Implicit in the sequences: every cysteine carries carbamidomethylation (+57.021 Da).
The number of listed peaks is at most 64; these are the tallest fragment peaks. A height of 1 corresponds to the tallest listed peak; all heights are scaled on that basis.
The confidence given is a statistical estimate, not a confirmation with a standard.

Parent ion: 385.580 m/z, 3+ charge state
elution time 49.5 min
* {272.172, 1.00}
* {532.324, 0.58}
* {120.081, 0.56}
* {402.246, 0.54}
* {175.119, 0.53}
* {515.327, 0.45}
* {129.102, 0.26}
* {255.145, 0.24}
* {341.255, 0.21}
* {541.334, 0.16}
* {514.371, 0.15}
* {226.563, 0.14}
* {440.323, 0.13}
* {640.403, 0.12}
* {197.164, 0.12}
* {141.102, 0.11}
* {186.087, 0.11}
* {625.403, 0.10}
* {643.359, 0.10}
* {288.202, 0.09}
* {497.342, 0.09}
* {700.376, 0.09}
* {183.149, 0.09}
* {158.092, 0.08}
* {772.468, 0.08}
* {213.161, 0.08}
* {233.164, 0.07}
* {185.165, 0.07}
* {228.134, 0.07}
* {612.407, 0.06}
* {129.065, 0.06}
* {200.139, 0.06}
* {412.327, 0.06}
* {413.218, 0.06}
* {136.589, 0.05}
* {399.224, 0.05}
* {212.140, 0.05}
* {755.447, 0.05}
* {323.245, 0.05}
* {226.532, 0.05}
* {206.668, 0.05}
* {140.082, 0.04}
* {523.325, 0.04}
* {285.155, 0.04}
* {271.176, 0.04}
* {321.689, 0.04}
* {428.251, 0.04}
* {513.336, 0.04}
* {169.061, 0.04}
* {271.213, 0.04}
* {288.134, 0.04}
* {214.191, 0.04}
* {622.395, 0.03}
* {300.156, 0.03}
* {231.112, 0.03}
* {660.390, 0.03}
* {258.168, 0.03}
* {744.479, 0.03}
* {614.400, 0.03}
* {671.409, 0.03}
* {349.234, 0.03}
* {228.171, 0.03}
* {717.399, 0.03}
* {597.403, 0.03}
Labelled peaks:
m/z 175.119: y1
m/z 288.202: y2
m/z 402.246: y3
m/z 515.327: y4
m/z 258.168: y4^2
m/z 614.400: y5
m/z 541.334: b5
m/z 640.403: b6
m/z 158.092: y1-NH3
m/z 271.176: y2-NH3
m/z 523.325: b5-H2O
m/z 622.395: b6-H2O
m/z 214.191: a2
m/z 513.336: a5
m/z 612.407: a6
m/z 300.156: int. IEG
m/z 399.224: int. IEGV
Potential peptides:
- KIIEGVINLR (confident, 99%)
Modified residues: none; Calculated monoisotopic mass: 1153.7183 Da; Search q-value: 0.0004; Protein match: Chemotaxis signal transduction protein (Ferpe_0478, H9UAS4); Protein's organism: Fervidobacterium pennivorans; Precursor neutral mass: 1153.718 Da; Order taken from the database: K1-G5

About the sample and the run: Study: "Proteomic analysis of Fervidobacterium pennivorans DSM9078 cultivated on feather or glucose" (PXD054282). Source species: Fervidobacterium pennivorans DSM 9078. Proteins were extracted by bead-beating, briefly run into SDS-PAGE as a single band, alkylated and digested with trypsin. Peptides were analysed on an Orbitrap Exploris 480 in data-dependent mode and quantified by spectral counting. Cleavage enzyme: trypsin. Acquired on Orbitrap Exploris 480.